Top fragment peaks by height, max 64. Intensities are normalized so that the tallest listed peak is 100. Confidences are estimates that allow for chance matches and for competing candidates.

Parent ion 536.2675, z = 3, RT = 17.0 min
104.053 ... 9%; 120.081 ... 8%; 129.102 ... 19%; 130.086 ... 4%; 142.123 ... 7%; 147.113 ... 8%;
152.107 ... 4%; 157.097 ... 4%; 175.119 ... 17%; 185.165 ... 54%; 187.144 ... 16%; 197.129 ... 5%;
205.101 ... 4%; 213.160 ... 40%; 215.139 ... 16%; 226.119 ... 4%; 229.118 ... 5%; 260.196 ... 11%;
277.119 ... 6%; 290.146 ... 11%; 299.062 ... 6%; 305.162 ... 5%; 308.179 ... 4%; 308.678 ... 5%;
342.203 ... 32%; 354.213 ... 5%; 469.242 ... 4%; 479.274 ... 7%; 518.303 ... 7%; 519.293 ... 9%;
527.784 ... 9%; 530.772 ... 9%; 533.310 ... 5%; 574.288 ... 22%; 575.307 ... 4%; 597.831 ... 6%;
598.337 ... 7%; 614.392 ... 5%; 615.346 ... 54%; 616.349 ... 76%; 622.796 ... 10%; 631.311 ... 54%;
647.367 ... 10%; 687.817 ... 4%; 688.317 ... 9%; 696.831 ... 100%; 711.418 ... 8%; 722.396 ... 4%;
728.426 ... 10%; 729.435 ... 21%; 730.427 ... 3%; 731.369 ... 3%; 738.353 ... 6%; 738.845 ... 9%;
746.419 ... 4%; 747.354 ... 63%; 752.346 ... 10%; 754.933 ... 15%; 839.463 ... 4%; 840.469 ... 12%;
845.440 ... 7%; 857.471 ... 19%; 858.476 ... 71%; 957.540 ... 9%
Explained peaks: 175.119 (y1), 530.772 (y9^2), 574.288 (y10^2), 631.311 (y11^2), 696.831 (y12^2), 747.354 (y13^2), 215.139 (b2), 622.796 (y11-NH3^2), 688.317 (y12-NH3^2), 738.353 (y13-H2O^2), 738.845 (y13-NH3^2), 197.129 (b2-H2O), 187.144 (a2), 104.053 (immonium M)
Likeliest peptide: LTMNSGEEVEVSRR (0.90)
Bonds covered: 6 of 13 | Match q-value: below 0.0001 | From protein: Two component transcriptional regulator, LytTR family (Celly_2119, F0REG5)

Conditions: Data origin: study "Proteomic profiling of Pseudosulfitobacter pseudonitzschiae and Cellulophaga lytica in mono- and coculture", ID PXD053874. Organisms in this study: Cellulophaga lytica and Pseudosulfitobacter pseudonitzschiae. Experimental condition: material: cells from agar colonies; medium: RMAR agar (1.2% agar). Enzyme: trypsin. The instrument in this experiment was Orbitrap Exploris 480; ions were fragmented by HCD.